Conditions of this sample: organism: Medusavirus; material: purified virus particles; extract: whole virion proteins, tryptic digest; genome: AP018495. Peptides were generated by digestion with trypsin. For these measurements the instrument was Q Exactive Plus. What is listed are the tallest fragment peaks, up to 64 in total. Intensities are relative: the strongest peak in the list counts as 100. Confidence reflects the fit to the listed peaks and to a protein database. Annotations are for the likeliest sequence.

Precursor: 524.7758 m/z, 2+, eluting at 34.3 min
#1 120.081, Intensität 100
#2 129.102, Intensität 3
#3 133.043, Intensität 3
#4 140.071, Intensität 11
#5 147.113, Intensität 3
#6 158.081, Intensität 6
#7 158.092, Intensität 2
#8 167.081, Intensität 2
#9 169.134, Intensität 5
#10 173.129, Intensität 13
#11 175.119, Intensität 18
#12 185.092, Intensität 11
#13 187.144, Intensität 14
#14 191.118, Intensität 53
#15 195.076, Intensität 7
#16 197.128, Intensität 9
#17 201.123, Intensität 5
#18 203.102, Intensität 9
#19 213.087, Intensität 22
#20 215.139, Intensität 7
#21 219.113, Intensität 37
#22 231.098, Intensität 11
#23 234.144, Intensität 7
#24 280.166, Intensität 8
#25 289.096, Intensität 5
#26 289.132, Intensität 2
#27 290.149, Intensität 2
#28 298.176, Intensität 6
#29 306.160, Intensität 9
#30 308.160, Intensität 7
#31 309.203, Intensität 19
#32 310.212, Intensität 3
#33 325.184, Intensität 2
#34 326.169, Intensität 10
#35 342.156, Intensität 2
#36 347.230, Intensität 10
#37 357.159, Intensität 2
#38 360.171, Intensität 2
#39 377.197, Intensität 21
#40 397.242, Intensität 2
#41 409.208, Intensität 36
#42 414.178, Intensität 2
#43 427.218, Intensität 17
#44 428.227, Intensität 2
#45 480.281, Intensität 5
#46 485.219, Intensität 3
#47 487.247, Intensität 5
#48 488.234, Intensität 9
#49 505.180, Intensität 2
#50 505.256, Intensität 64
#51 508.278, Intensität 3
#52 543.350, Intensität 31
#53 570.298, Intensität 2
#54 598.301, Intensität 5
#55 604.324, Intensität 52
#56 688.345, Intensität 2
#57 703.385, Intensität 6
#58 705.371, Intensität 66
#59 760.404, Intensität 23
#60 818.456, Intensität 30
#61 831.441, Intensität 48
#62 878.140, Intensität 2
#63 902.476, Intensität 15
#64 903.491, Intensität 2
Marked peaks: y_1-NH3 158.09, y_1 175.12, a_2 203.10, b_2-H2O 213.09, b_2 231.10, y_2-NH3 289.13, y_2 306.16, b_3-H2O 326.17, y_3-NH3 360.17, y_3 377.20, b_4-H2O 427.22, y_4-H2O 487.25, y_4-NH3 488.23, y_4 505.26, y_5 604.32, y_6-NH3 688.35, y_6 705.37, y_7 818.46, y_8-NH3 902.48
Possible sequences:
  ETLTVQAMR - confident, 99%
Chemical formula: C43H77N13O15S; Calculated mass: 1047.5383 Da; Intensity explained: 40%; Cleavages seen: 7 of 8; Neutral mass: 1047.537 Da